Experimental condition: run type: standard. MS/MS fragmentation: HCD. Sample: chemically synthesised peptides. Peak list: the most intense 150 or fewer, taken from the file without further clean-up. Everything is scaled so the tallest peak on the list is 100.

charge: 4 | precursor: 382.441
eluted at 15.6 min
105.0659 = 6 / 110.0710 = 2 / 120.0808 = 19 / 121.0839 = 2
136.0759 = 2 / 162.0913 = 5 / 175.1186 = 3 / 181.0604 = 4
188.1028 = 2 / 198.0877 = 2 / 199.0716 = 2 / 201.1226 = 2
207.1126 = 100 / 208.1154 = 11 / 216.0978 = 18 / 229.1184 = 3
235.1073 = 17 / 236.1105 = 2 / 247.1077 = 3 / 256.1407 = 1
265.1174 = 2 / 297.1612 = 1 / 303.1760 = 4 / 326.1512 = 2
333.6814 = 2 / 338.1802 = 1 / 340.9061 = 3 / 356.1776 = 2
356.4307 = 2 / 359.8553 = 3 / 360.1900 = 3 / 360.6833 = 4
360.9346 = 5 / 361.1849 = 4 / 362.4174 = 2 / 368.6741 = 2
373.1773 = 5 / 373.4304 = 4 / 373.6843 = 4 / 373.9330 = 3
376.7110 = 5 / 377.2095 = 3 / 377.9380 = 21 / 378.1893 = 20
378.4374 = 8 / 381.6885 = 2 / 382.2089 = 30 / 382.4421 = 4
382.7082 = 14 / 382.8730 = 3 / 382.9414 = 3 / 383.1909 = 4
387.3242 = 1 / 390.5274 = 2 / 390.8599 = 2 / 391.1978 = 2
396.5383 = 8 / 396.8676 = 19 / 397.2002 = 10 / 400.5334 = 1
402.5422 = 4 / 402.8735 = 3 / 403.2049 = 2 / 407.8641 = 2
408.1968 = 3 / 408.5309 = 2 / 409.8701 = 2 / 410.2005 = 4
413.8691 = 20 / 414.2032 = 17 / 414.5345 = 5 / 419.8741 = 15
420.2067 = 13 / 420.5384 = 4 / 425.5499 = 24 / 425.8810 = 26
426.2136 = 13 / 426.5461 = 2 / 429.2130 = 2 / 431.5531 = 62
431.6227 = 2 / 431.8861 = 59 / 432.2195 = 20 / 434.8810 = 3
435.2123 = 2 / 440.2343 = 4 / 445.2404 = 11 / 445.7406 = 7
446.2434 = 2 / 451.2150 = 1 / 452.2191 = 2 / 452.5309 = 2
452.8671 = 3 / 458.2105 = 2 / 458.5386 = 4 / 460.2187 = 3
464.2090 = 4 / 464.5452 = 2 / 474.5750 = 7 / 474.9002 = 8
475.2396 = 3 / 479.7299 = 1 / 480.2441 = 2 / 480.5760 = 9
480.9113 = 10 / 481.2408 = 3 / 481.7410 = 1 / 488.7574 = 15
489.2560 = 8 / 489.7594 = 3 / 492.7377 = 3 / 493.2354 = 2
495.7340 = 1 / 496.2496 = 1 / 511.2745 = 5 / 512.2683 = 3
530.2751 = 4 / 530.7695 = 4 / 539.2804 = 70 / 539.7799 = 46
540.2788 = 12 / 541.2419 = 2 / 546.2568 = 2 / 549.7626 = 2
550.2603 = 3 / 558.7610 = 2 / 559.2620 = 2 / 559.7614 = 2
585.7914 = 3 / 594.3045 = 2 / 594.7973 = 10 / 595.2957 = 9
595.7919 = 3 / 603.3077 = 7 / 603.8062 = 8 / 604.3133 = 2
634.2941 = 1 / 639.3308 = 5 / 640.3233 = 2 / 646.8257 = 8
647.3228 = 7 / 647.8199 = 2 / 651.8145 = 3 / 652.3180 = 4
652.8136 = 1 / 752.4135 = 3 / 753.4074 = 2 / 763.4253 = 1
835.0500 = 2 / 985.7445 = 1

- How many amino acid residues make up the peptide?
  13 residues.

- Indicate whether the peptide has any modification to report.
  No, none.

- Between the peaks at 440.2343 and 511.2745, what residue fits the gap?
  The spacing comes out at 71.0402. That corresponds to alanine (A), residue mass 71.0371.

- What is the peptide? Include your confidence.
  1) SFSQTSHLQAHQR - 0.99

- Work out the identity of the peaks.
  y1 175.1186, y2 303.1760, y3 440.2343, y4 511.2745, y4++ 256.1407, y5 639.3308, y6 752.4135, y6++ 376.7110, y7++ 445.2404, y7+++ 297.1612, y8++ 488.7574, y9++ 539.2804, y9+++ 359.8553, y10++ 603.3077, y10+++ 402.5422, y11++ 646.8257, y11+++ 431.5531, y12+++ 480.5760, y12++++ 360.6833, b2 235.1073, y8-NH3++ 480.2441, y9-H2O++ 530.2751, y9-NH3++ 530.7695, y10-H2O++ 594.3045, y10-NH3++ 594.7973, a2 207.1126, precursor-H2O++++ 377.9380, precursor-NH3++++ 378.1893, precursor++++ 382.4421, int SQ-CO 188.1028, int SQ-H2O 198.0877, int SQ 216.0978, int SHL 338.1802, Imm-H 110.0710, Imm-F 120.0808, Imm-F isotope 121.0839, a2 isotope 208.1154, b2 isotope 236.1105, y9+++ isotope 360.1900, y12++++ isotope 360.9346, y12++++ 2nd isotope 361.1849, y6++ isotope 377.2095, precursor-NH3++++ isotope 378.4374, y10+++ isotope 402.8735, y10+++ 2nd isotope 403.2049, y11+++ isotope 431.8861, y11+++ 2nd isotope 432.2195, y7++ isotope 445.7406, y7++ 2nd isotope 446.2434, y12+++ isotope 480.9113, y8++ isotope 489.2560, y8++ 2nd isotope 489.7594, y9++ isotope 539.7799, y9++ 2nd isotope 540.2788, y10-NH3++ isotope 595.2957, y10-NH3++ 2nd isotope 595.7919, y10++ isotope 603.8062, y10++ 2nd isotope 604.3133, y11++ isotope 647.3228, y11++ 2nd isotope 647.8199